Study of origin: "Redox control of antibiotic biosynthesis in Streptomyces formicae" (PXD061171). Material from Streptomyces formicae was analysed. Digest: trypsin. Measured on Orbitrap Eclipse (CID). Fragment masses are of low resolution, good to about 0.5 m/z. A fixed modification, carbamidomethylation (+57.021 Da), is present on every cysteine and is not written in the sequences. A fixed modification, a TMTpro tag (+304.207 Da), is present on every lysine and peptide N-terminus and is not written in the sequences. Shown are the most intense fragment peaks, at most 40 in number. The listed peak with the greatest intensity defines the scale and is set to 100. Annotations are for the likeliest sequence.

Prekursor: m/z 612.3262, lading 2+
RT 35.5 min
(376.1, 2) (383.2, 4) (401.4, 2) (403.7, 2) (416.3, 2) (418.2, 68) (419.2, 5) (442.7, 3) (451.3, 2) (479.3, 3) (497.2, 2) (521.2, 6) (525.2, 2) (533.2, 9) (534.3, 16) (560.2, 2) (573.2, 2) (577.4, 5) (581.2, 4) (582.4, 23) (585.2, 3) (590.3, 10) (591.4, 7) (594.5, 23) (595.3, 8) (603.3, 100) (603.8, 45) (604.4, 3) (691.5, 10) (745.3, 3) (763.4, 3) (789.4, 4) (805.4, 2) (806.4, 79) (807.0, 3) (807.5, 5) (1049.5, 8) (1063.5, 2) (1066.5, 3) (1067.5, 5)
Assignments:
y3	418.2
y4	533.2
y6	763.4
b3	691.5
b4	806.4
b6	1049.5
y6-H2O	745.3
b4-NH3	789.4
a2	534.3
prec-H2O^2+	603.3
y3 M+1	419.2
Call: RTEDGWR [very likely, 95%]
Modifications: only the fixed ones | Molecular formula: C46[13C]7H83N15[15N]2O16 | Share of listed intensity explained: 62% | Bond coverage: 4 of 6 | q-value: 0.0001 | From protein: DUF4440 domain-containing protein (KY5_6333, A0A291QI08) | Protein positions: 104-110 | Organism: Streptomyces formicae | Measured neutral mass: 1222.638 Da